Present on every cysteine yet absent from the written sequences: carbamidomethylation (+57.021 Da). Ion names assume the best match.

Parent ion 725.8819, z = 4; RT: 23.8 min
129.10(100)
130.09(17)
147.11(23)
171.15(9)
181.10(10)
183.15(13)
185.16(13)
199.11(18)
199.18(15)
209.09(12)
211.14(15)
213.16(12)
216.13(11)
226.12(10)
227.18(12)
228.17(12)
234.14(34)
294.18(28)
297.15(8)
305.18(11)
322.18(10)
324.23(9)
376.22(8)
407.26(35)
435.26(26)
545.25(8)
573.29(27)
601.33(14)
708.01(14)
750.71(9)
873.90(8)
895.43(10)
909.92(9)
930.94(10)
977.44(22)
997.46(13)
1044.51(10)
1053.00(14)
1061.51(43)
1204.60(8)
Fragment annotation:
y1+ +K	147.11
y2+ +S	234.14
y3+ +A	305.18
y4+ +A	376.22
y6+ +PQ	601.33
y10++	573.29
y19++	1061.51
y19+++	708.01
y20+++ +K	750.71
y1-H2O+	129.10
y1-NH3+	130.09
y2-H2O+	216.13
y19-NH3++	1053.00
b2-H2O+	209.09
b3-H2O+	322.18
b4-H2O+	435.26
a2+	199.11
int PL-CO	183.15
int LV-CO	185.16
int LL-CO	199.18
int PL	211.14
int LV	213.16
int PQ	226.12
int LL	227.18
int VK	228.17
int PQA	297.15
int PLL	324.23
Top hit: EPLLVVKPTHSRPEGDCREVPQAASK
Probability correct: 0.90
Molecular formula: C124H206N38O40S; Matched intensity: 74%; Backbone bonds with an ion: 8 of 25; Stretches of unproven order: E1-V6, P8-D16, C17-V20, P21-Q22

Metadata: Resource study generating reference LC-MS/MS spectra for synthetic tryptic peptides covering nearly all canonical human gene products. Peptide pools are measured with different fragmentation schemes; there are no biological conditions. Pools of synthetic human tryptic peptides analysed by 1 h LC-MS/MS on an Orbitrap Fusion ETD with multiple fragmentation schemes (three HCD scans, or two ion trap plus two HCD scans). Recorded for this sample: run type: standard. The data were collected using HCD fragmentation. Material: synthetic peptides.